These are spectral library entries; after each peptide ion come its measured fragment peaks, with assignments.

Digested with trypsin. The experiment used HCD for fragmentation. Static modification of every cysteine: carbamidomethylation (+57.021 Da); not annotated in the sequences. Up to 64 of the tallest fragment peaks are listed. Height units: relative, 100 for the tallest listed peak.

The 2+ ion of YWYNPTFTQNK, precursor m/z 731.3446
- mz = 101.072, RelativeIntensity = 7, ion = Q immonium
- mz = 102.055, RelativeIntensity = 5
- mz = 107.050, RelativeIntensity = 4
- mz = 110.072, RelativeIntensity = 12
- mz = 120.081, RelativeIntensity = 18, ion = F immonium
- mz = 129.103, RelativeIntensity = 14, ion = y1-H2O
- mz = 130.066, RelativeIntensity = 9
- mz = 130.086, RelativeIntensity = 6, ion = y1-NH3
- mz = 132.081, RelativeIntensity = 11
- mz = 136.076, RelativeIntensity = 100, ion = Y immonium
- mz = 147.113, RelativeIntensity = 8, ion = y1
- mz = 159.092, RelativeIntensity = 30, ion = W immonium
- mz = 163.087, RelativeIntensity = 4
- mz = 169.076, RelativeIntensity = 4
- mz = 171.113, RelativeIntensity = 4, ion = int PT-CO
- mz = 175.120, RelativeIntensity = 8
- mz = 181.097, RelativeIntensity = 6, ion = int PT-H2O
- mz = 187.087, RelativeIntensity = 15
- mz = 191.082, RelativeIntensity = 85
- mz = 199.108, RelativeIntensity = 6, ion = int PT
- mz = 205.098, RelativeIntensity = 4
- mz = 212.103, RelativeIntensity = 4, ion = int NP
- mz = 215.140, RelativeIntensity = 5
- mz = 226.119, RelativeIntensity = 5
- mz = 227.103, RelativeIntensity = 5
- mz = 233.091, RelativeIntensity = 9
- mz = 244.166, RelativeIntensity = 5
- mz = 250.120, RelativeIntensity = 6, ion = int YN-CO
- mz = 260.106, RelativeIntensity = 4
- mz = 261.156, RelativeIntensity = 11, ion = y2
- mz = 277.132, RelativeIntensity = 4
- mz = 278.112, RelativeIntensity = 6, ion = int YN
- mz = 295.140, RelativeIntensity = 4
- mz = 305.128, RelativeIntensity = 6
- mz = 322.155, RelativeIntensity = 71, ion = a2
- mz = 326.172, RelativeIntensity = 4
- mz = 328.165, RelativeIntensity = 5
- mz = 350.150, RelativeIntensity = 67, ion = b2
- mz = 371.204, RelativeIntensity = 6, ion = y3-H2O
- mz = 372.187, RelativeIntensity = 10, ion = y3-NH3
- mz = 389.215, RelativeIntensity = 6, ion = y3
- mz = 396.155, RelativeIntensity = 4
- mz = 418.218, RelativeIntensity = 5, ion = y7 2+
- mz = 447.226, RelativeIntensity = 4, ion = int PTFT
- mz = 490.262, RelativeIntensity = 19, ion = y4
- mz = 513.214, RelativeIntensity = 4, ion = b3
- mz = 575.280, RelativeIntensity = 5, ion = int PTFTQ
- mz = 637.332, RelativeIntensity = 13, ion = y5
- mz = 689.327, RelativeIntensity = 4, ion = int PTFTQN
- mz = 690.320, RelativeIntensity = 4
- mz = 703.363, RelativeIntensity = 4
- mz = 738.375, RelativeIntensity = 6, ion = y6
- mz = 751.913, RelativeIntensity = 9
- mz = 817.419, RelativeIntensity = 5, ion = y7-H2O
- mz = 818.416, RelativeIntensity = 9
- mz = 835.432, RelativeIntensity = 50, ion = y7
- mz = 915.429, RelativeIntensity = 4
- mz = 932.445, RelativeIntensity = 5, ion = y8-NH3
- mz = 949.478, RelativeIntensity = 18, ion = y8
- mz = 967.472, RelativeIntensity = 4
- mz = 972.455, RelativeIntensity = 5
- mz = 1068.504, RelativeIntensity = 5
- mz = 1095.506, RelativeIntensity = 5, ion = y9-NH3
- mz = 1112.537, RelativeIntensity = 23, ion = y9
ID confidence: secure

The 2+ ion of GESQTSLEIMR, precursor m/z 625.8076
- mz = 101.071, RelativeIntensity = 49, ion = Q immonium
- mz = 102.055, RelativeIntensity = 15, ion = E immonium
- mz = 105.066, RelativeIntensity = 26
- mz = 110.072, RelativeIntensity = 13
- mz = 116.071, RelativeIntensity = 7
- mz = 120.081, RelativeIntensity = 32
- mz = 129.102, RelativeIntensity = 18
- mz = 130.087, RelativeIntensity = 7
- mz = 136.076, RelativeIntensity = 14
- mz = 141.066, RelativeIntensity = 32
- mz = 141.102, RelativeIntensity = 11
- mz = 147.113, RelativeIntensity = 12
- mz = 158.093, RelativeIntensity = 7, ion = y1-NH3
- mz = 159.077, RelativeIntensity = 52, ion = a2
- mz = 161.092, RelativeIntensity = 7, ion = int TS-CO
- mz = 166.087, RelativeIntensity = 13
- mz = 169.097, RelativeIntensity = 17
- mz = 171.077, RelativeIntensity = 15, ion = int TS-H2O
- mz = 173.129, RelativeIntensity = 15, ion = int SL-CO
- mz = 175.119, RelativeIntensity = 44, ion = y1
- mz = 181.061, RelativeIntensity = 11
- mz = 187.072, RelativeIntensity = 62, ion = b2
- mz = 189.087, RelativeIntensity = 9, ion = int TS
- mz = 198.087, RelativeIntensity = 10, ion = int SQ-H2O
- mz = 199.072, RelativeIntensity = 11, ion = int ES-H2O
- mz = 200.103, RelativeIntensity = 8
- mz = 201.124, RelativeIntensity = 13, ion = int SL
- mz = 215.139, RelativeIntensity = 8, ion = int LE-CO
- mz = 216.098, RelativeIntensity = 49, ion = int SQ
- mz = 217.082, RelativeIntensity = 7, ion = int ES
- mz = 217.134, RelativeIntensity = 13
- mz = 238.082, RelativeIntensity = 8
- mz = 242.114, RelativeIntensity = 8
- mz = 243.134, RelativeIntensity = 14, ion = int LE
- mz = 245.129, RelativeIntensity = 8
- mz = 256.092, RelativeIntensity = 12, ion = b3-H2O
- mz = 264.134, RelativeIntensity = 7
- mz = 269.161, RelativeIntensity = 8
- mz = 273.119, RelativeIntensity = 14
- mz = 274.100, RelativeIntensity = 10, ion = b3
- mz = 289.131, RelativeIntensity = 9, ion = y2-NH3
- mz = 297.156, RelativeIntensity = 63
- mz = 306.160, RelativeIntensity = 24, ion = y2
- mz = 317.143, RelativeIntensity = 9, ion = int SQT
- mz = 329.148, RelativeIntensity = 9
- mz = 419.244, RelativeIntensity = 28, ion = y3
- mz = 432.245, RelativeIntensity = 17
- mz = 439.198, RelativeIntensity = 9
- mz = 460.221, RelativeIntensity = 9
- mz = 480.252, RelativeIntensity = 11, ion = y8-H2O 2+
- mz = 512.327, RelativeIntensity = 7
- mz = 515.256, RelativeIntensity = 10
- mz = 524.264, RelativeIntensity = 8, ion = y9-NH3 2+
- mz = 548.286, RelativeIntensity = 41, ion = y4
- mz = 661.370, RelativeIntensity = 34, ion = y5
- mz = 748.402, RelativeIntensity = 84, ion = y6
- mz = 816.442, RelativeIntensity = 10
- mz = 849.450, RelativeIntensity = 100, ion = y7
- mz = 875.434, RelativeIntensity = 7
- mz = 960.478, RelativeIntensity = 11, ion = y8-NH3
- mz = 963.507, RelativeIntensity = 8
- mz = 977.509, RelativeIntensity = 14, ion = y8
- mz = 1047.515, RelativeIntensity = 8, ion = y9-NH3
- mz = 1064.536, RelativeIntensity = 26, ion = y9
ID confidence: secure